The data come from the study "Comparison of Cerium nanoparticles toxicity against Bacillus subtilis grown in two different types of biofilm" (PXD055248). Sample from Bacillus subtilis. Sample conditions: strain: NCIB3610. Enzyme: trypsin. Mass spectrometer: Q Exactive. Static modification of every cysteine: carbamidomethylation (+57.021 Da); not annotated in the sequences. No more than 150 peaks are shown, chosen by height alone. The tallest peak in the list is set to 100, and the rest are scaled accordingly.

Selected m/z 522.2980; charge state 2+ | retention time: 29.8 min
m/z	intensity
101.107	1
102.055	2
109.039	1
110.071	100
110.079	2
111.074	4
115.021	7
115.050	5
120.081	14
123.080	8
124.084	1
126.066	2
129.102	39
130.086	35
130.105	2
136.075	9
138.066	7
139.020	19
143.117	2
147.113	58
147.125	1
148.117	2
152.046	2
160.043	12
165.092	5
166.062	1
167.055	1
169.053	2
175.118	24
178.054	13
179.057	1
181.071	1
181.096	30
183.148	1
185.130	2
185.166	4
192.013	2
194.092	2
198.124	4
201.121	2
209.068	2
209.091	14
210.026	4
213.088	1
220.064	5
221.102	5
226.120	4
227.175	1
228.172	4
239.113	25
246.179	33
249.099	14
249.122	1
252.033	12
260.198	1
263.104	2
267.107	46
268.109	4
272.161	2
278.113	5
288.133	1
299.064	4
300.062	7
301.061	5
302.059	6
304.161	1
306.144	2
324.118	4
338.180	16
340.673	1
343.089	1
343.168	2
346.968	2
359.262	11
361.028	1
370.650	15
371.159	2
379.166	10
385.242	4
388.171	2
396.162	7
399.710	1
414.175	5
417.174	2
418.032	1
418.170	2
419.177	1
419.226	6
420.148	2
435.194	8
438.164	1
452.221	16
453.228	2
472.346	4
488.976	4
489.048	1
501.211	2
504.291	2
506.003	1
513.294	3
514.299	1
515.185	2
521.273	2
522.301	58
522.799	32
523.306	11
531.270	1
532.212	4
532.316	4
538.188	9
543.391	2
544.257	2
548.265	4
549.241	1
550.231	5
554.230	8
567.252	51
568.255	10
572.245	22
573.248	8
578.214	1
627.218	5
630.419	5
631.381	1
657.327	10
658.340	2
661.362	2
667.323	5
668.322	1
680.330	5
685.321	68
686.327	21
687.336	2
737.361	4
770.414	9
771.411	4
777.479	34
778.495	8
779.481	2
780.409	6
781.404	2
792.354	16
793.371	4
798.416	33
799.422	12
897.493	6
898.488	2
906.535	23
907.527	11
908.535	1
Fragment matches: 147.113 y(1); 246.179 y(2); 359.262 y(3); 472.346 y(4); 543.391 y(5); 630.419 y(6); 777.479 y(7); 906.535 y(8); 267.107 b(2); 414.175 b(3); 501.211 b(4); 572.245 b(5); 685.321 b(6); 343.168 b(6)++; 798.416 b(7); 399.710 b(7)++; 897.493 b(8); 129.102 y(1)-H2O; 130.086 y(1)-NH3; 228.172 y(2)-H2O; 249.099 b(2)-H2O; 396.162 b(3)-H2O; 554.230 b(5)-H2O; 667.323 b(6)-H2O; 780.409 b(7)-H2O; 239.113 a(2); 770.414 a(7); 513.294 precursor-H2O++; 185.130 internal-AL; 227.175 internal-LL; 272.161 internal-SAL; 288.133 internal-FSA-H2O; 306.144 internal-FSA; 385.242 internal-SALL; 419.226 internal-FSAL; 101.107 imm(K); 102.055 imm(E); 110.071 imm(H); 120.081 imm(F); 111.074 imm(H) iso1; 130.105 y(1)-H2O iso1; 148.117 y(1) iso1; 268.109 b(2) iso1; 573.248 b(5) iso1; 668.322 b(6)-H2O iso1; 686.327 b(6) iso1; 687.336 b(6) iso2; 771.411 a(7) iso1; 799.422 b(7) iso1; 898.488 b(8) iso1
Ranked matches:
* HEFSALLVK	near certain, 99%
Modifications: none; Precursor mass error: +0.3 ppm; Share of listed intensity explained: 53%; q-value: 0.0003; Source protein: 1-pyrroline-5-carboxylate dehydrogenase 2 (putC, P94391); Protein's organism: Bacillus subtilis; Residues the ladder does not order: none